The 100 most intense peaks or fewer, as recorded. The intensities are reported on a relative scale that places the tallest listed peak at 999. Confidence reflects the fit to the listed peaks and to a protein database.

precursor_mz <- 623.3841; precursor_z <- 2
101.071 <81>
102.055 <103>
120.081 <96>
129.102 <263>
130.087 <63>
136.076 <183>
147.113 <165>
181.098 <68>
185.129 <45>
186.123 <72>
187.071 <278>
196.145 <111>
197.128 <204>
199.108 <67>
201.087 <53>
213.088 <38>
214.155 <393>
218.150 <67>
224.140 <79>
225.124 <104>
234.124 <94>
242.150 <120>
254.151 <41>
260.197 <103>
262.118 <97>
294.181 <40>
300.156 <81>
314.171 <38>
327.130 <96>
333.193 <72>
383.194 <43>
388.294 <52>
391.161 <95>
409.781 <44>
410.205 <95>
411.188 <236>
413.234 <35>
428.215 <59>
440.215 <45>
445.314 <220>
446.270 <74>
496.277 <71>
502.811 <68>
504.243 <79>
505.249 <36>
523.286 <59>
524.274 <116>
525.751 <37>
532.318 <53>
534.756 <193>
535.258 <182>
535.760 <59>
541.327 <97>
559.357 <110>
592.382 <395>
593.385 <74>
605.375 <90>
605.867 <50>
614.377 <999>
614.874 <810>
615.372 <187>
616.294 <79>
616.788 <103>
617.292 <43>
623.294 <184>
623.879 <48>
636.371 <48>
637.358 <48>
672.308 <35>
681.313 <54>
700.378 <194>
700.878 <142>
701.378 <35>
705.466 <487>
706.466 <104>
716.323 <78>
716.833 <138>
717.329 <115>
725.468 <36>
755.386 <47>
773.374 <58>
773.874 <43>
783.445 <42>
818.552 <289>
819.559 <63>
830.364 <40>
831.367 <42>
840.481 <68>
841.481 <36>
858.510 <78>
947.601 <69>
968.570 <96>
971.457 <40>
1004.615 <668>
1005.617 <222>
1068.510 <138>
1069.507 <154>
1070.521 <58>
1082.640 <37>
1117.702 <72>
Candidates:
#1 QLGEILFGKLK (high, 99%)
Calculated mass: 1244.7493 Da | Error: +3.5 ppm | Intensity explained: 63% | Backbone bonds with an ion: 10 of 10 | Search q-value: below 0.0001 | From protein: DNA polymerase I (polA, F0RC33) | Protein positions: 601-611
Peak assignments: 147.113 (y1); 260.197 (y2); 388.294 (y3); 445.314 (y4); 592.382 (y5); 705.466 (y6); 818.552 (y7); 409.781 (y7++); 947.601 (y8); 1004.615 (y9); 502.811 (y9++); 1117.702 (y10); 559.357 (y10++); 242.150 (b2); 428.215 (b4); 129.102 (y1-H2O); 130.087 (y1-NH3); 224.140 (b2-H2O); 225.124 (b2-NH3); 410.205 (b4-H2O); 411.188 (b4-NH3); 523.286 (b5-H2O); 524.274 (b5-NH3); 636.371 (b6-H2O); 637.358 (b6-NH3); 783.445 (b7-H2O); 541.327 (b10-H2O++); 101.071 (a1); 214.155 (a2); 614.377 (prec-H2O++); 186.123 (int GK); 187.071 (int GE); 300.156 (int LGE); 333.193 (int FGK); 102.055 (imm. E); 120.081 (imm. F); 593.385 (y5 isotope); 614.874 (prec-H2O++ isotope); 615.372 (prec-H2O++ 2nd isotope); 706.466 (y6 isotope); 819.559 (y7 isotope); 1005.617 (y9 isotope)

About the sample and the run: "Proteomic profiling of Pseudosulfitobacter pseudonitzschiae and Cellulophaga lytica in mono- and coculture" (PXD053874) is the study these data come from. Organisms in this study: Cellulophaga lytica and Pseudosulfitobacter pseudonitzschiae. The proteins had been digested by trypsin. The peptide ions were fragmented by HCD; the mass spectrometer was Orbitrap Exploris 480.